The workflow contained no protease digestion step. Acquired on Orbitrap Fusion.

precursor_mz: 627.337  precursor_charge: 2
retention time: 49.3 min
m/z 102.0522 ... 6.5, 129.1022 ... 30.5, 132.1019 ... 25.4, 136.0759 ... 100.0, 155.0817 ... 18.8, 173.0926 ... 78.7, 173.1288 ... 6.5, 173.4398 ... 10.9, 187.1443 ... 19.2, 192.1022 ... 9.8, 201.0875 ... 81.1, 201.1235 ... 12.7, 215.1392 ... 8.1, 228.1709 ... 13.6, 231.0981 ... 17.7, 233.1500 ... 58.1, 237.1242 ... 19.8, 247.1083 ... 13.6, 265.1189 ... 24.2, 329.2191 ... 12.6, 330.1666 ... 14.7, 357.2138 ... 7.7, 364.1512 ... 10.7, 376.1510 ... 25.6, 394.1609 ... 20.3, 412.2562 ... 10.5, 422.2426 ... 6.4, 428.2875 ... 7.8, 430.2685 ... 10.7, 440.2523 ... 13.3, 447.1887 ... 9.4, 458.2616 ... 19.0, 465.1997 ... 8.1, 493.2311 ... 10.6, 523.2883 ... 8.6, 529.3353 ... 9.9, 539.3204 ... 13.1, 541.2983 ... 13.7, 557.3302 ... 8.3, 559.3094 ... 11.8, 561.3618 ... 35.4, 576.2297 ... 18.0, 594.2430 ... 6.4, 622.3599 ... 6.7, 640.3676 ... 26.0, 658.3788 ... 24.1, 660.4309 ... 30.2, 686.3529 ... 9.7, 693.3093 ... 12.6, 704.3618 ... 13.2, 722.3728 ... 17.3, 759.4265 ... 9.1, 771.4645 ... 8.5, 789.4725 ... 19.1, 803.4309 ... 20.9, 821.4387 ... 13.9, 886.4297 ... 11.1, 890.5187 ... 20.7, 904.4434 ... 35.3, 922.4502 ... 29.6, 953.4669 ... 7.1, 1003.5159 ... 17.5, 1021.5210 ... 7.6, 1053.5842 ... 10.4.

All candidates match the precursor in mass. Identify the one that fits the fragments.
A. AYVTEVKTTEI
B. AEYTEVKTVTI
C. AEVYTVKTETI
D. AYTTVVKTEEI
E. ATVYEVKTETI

The answer is B. The b and y ions that match come to 1 for A, 14 for B, 5 for C, 1 for D and 5 for E.

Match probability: 0.99
Assigned peaks:
mz,ion
136.0759,Imm-Y
201.0875,b2
173.0926,a2
233.1500,y2
561.3618,y5
904.4434,b8-H2O
660.4309,y6
922.4502,b8
376.1510,internal-EYT-H2O
132.1019,y1
265.1189,internal-YT
890.5187,y8
394.1609,internal-EYT
237.1242,internal-YT-CO
789.4725,y7
458.2616,internal-TEVK
576.2297,b5-H2O
231.0981,internal-TE
1003.5159,b9-H2O
330.1666,internal-TEV
228.1709,internal-VK
247.1083,internal-YT-H2O
201.1235,internal-TV
693.3093,b6
329.2191,internal-VKT
430.2685,internal-KTVT
364.1512,b3
493.2311,internal-YTEV
1053.5842,y9
447.1887,b4-H2O
771.4645,y7-H2O
215.1392,y2-H2O
465.1997,b4
428.2875,internal-VKTV
357.2138,internal-EVK
1021.5210,b9
173.1288,internal-TV-CO
594.2430,b5